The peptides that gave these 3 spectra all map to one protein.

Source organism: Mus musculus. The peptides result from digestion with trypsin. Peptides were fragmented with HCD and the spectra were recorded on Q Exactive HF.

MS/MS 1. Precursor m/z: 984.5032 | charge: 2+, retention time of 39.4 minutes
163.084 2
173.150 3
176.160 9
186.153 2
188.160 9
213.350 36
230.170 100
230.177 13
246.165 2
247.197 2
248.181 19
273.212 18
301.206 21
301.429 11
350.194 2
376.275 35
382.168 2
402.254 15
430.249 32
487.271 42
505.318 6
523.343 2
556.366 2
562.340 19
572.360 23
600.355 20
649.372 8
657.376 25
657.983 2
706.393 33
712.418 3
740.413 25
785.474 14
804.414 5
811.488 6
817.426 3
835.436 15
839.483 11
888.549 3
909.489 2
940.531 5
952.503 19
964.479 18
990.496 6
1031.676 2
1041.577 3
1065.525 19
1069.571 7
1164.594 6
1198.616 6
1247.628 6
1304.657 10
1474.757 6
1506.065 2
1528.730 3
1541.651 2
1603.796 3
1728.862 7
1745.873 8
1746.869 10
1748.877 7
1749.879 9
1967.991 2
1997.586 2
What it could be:
1. [TMT6plex]-AEGLGM[Oxidation]VTEEGSGEK[TMT6plex]	very strong
Peak identities:
163.084 2 unassigned
173.150 3 unassigned
176.160 9 unassigned
186.153 2 unassigned
188.160 9 unassigned
213.350 36 unassigned
230.170 100 tag ion
230.177 13 unassigned
246.165 2 unassigned
247.197 2 unassigned
248.181 19 unassigned
273.212 18 a1
301.206 21 b1
301.429 11 unassigned
350.194 2 unassigned
376.275 35 y1
382.168 2 unassigned
402.254 15 a2
430.249 32 b2
487.271 42 b3
505.318 6 y2
523.343 2 unassigned
556.366 2 unassigned
562.340 19 y3
572.360 23 a4
600.355 20 b4
649.372 8 y4
657.376 25 b5
657.983 2 unassigned
706.393 33 y5
712.418 3 unassigned
740.413 25 b6-CH4SO
785.474 14 unassigned
804.414 5 b6
811.488 6 unassigned
817.426 3 y6-H2O
835.436 15 y6
839.483 11 b7-CH4SO
888.549 3 unassigned
909.489 2 unassigned
940.531 5 b8-CH4SO
952.503 19 prec-CH4SO²⁺
964.479 18 y7
990.496 6 unassigned
1031.676 2 unassigned
1041.577 3 unassigned
1065.525 19 y8
1069.571 7 b9-CH4SO
1164.594 6 y9
1198.616 6 b10-CH4SO
1247.628 6 y10-CH4SO
1304.657 10 y11-CH4SO
1474.757 6 y13-CH4SO
1506.065 2 unassigned
1528.730 3 b14-CH4SO
1541.651 2 unassigned
1603.796 3 y14-CH4SO
1728.862 7 unassigned
1745.873 8 unassigned
1746.869 10 unassigned
1748.877 7 unassigned
1749.879 9 unassigned
1967.991 2 prec
1997.586 2 unassigned

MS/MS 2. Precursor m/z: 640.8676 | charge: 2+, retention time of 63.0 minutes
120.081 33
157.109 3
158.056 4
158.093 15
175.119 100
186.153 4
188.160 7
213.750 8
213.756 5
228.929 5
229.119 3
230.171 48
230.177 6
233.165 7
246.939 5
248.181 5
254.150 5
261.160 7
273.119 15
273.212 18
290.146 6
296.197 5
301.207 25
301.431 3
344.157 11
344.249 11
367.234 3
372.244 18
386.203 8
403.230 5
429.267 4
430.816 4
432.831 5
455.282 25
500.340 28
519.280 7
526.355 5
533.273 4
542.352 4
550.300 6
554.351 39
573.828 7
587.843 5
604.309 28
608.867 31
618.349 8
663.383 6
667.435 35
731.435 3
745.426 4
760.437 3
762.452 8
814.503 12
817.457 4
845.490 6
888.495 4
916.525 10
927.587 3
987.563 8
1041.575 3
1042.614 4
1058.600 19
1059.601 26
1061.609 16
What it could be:
1. [TMT6plex]-AAM[Oxidation]VLFLDR	very strong
Peak identities:
120.081 33 imm(F)
157.109 3 y1-H2O
158.056 4 unassigned
158.093 15 y1-NH3
175.119 100 y1
186.153 4 unassigned
188.160 7 unassigned
213.750 8 unassigned
213.756 5 unassigned
228.929 5 unassigned
229.119 3 unassigned
230.171 48 tag ion
230.177 6 unassigned
233.165 7 unassigned
246.939 5 unassigned
248.181 5 unassigned
254.150 5 unassigned
261.160 7 unassigned
273.119 15 y2-NH3
273.212 18 a1
290.146 6 y2
296.197 5 unassigned
301.207 25 b1
301.431 3 unassigned
344.157 11 unassigned
344.249 11 a2
367.234 3 unassigned
372.244 18 b2
386.203 8 y3-NH3
403.230 5 y3
429.267 4 unassigned
430.816 4 unassigned
432.831 5 unassigned
455.282 25 b3-CH4SO
500.340 28 unassigned
519.280 7 b3
526.355 5 unassigned
533.273 4 y4-NH3
542.352 4 unassigned
550.300 6 y4
554.351 39 b4-CH4SO
573.828 7 unassigned
587.843 5 unassigned
604.309 28 unassigned
608.867 31 prec-CH4SO²⁺
618.349 8 b4
663.383 6 y5
667.435 35 b5-CH4SO
731.435 3 b5
745.426 4 y6-NH3
760.437 3 unassigned
762.452 8 y6
814.503 12 b6-CH4SO
817.457 4 unassigned
845.490 6 y7-CH4SO
888.495 4 unassigned
916.525 10 y8-CH4SO
927.587 3 b7-CH4SO
987.563 8 unassigned
1041.575 3 unassigned
1042.614 4 b8-CH4SO
1058.600 19 unassigned
1059.601 26 unassigned
1061.609 16 unassigned

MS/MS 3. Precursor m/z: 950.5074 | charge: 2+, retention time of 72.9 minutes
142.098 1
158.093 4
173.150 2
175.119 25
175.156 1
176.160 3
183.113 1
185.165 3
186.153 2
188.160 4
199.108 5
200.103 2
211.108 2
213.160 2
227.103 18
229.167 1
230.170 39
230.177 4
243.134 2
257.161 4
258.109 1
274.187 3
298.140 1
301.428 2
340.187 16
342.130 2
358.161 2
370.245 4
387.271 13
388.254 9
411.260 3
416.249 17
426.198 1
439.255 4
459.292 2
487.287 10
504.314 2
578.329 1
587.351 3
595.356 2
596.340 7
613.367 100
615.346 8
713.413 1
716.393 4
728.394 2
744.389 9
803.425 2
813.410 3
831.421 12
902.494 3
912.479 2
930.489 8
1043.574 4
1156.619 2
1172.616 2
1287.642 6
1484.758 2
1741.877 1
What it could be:
1. [TMT6plex]-WAQESVIEDPELVR	very strong
Peak identities:
142.098 1 unassigned
158.093 4 y1-NH3
173.150 2 unassigned
175.119 25 y1
175.156 1 unassigned
176.160 3 unassigned
183.113 1 unassigned
185.165 3 internal VI-CO
186.153 2 unassigned
188.160 4 unassigned
199.108 5 internal PE-CO
200.103 2 internal AQ
211.108 2 unassigned
213.160 2 internal VI
227.103 18 internal PE
229.167 1 unassigned
230.170 39 tag ion
230.177 4 unassigned
243.134 2 internal IE
257.161 4 y2-NH3
258.109 1 internal QE
274.187 3 y2
298.140 1 unassigned
301.428 2 unassigned
340.187 16 internal PEL
342.130 2 internal EDP
358.161 2 internal IED
370.245 4 y3-NH3
387.271 13 y3
388.254 9 a1
411.260 3 unassigned
416.249 17 b1
426.198 1 unassigned
439.255 4 internal PELV
459.292 2 a2
487.287 10 b2
504.314 2 unassigned
578.329 1 unassigned
587.351 3 a3
595.356 2 y5-H2O
596.340 7 y5-NH3
613.367 100 y5
615.346 8 b3
713.413 1 unassigned
716.393 4 a4
728.394 2 y6
744.389 9 b4
803.425 2 a5
813.410 3 b5-H2O
831.421 12 b5
902.494 3 a6
912.479 2 b6-H2O
930.489 8 b6
1043.574 4 b7
1156.619 2 y10
1172.616 2 b8
1287.642 6 b9
1484.758 2 y13
1741.877 1 unassigned

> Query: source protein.
Ryanodine receptor 2 (Ryr2, E9Q401).